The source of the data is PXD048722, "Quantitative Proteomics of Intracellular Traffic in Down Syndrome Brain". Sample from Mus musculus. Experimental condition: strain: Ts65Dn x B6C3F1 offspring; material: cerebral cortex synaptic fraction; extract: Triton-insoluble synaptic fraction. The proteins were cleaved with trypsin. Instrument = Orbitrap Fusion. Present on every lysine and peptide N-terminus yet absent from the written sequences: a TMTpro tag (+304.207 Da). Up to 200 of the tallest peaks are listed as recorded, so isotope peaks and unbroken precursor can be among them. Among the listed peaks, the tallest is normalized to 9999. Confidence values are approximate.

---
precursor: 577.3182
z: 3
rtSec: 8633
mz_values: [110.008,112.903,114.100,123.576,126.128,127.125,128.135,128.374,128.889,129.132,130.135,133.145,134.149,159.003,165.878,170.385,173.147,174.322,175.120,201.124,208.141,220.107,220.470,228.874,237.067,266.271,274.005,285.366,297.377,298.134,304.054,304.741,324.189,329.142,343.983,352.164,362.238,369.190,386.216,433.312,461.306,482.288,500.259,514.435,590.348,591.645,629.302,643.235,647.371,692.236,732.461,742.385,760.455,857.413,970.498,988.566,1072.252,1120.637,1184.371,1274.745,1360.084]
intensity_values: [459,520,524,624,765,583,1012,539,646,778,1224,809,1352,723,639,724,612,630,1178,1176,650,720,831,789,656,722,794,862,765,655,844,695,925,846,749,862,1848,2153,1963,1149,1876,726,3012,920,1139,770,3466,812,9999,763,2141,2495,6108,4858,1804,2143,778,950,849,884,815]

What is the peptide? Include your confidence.
1. GVEGLIDIENPNR (high)

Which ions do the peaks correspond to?
m/z 175.120: y1+ +R
m/z 386.216: y3+ +PN
m/z 500.259: y4+ +N
m/z 629.302: y5+ +E
m/z 742.385: y6+ +I
m/z 857.413: y7+ +D
m/z 970.498: y8+ +I
m/z 362.238: b1+ +G
m/z 461.306: b2+ +V
m/z 590.348: b3+ +E
m/z 647.371: b4+ +G
m/z 760.455: b5+ +L
m/z 988.566: b7+ +ID
m/z 369.190: y3-NH3+
m/z 433.312: a2+
m/z 732.461: a5+
m/z 126.128: reporter ion
m/z 127.125: reporter ion
m/z 128.135: reporter ion
m/z 129.132: reporter ion
m/z 130.135: reporter ion
m/z 133.145: reporter ion
m/z 134.149: reporter ion

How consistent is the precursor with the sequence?
Taking 577.3183 as the calculated m/z, the error equals -0.2 ppm.

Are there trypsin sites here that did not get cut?
Zero missed sites.